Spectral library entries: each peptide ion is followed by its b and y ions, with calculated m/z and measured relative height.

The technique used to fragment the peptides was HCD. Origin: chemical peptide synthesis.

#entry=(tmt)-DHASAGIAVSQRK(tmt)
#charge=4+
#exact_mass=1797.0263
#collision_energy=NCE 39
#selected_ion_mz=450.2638
peak_mz, abundance, label
320.666, 28, b4 2+
330.721, 7, y3 2+
345.197, 7, b1
356.185, 5, b5 2+
374.237, 13, y4 2+
376.276, 60, y1
384.696, 36, b6 2+
423.772, 25, y5 2+
441.238, 25, b7 2+
459.290, 100, y6 2+
474.927, 7, b12 3+
476.756, 25, b8 2+
485.286, 8, y12 3+
515.832, 31, y7 2+
526.290, 8, b9 2+
544.343, 54, y8 2+
579.861, 41, y9 2+
658.896, 13, y11 2+
747.467, 6, y4
846.536, 6, y5

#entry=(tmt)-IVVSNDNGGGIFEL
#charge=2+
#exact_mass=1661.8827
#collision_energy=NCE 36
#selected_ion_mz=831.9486
peak_mz, abundance, label
132.102, 9, y1
343.254, 38, b1
408.213, 5, y3
442.323, 74, b2
541.391, 100, b3
628.423, 30, b4
742.466, 19, b5
857.493, 38, b6
971.536, 16, b7
1028.557, 13, b8
1085.579, 19, b9
1142.600, 95, b10
1255.684, 16, b11

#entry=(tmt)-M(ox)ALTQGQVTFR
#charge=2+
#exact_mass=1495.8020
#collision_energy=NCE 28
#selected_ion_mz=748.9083
peak_mz, abundance, label
175.119, 100, y1
322.187, 20, y2
377.206, 59, b1
423.235, 25, y3
448.243, 28, b2
561.327, 47, b3
662.374, 29, b4
707.383, 39, y6
835.442, 33, y7
936.490, 85, y8
975.513, 23, b7
1049.574, 51, y9
1074.582, 38, b8
1120.611, 80, y10
1175.629, 24, b9

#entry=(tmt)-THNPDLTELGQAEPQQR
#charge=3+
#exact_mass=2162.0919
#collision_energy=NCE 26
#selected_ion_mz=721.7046
peak_mz, abundance, label
397.703, 23, b5 2+
454.245, 19, b6 2+
504.769, 19, b7 2+
513.770, 12, y9 2+
528.289, 58, y4
569.291, 100, b8 2+
582.320, 8, b3
625.833, 62, b9 2+
654.343, 27, b10 2+
657.331, 31, y5
685.357, 8, y12 2+
718.373, 54, b11 2+
728.369, 31, y6
753.891, 35, b12 2+
794.399, 4, b5
818.412, 50, b13 2+
856.427, 19, y7
907.484, 4, b6
913.449, 65, y8
1026.533, 31, y9
1137.574, 15, b8
1155.575, 12, y10
1256.623, 4, y11
1307.679, 4, b10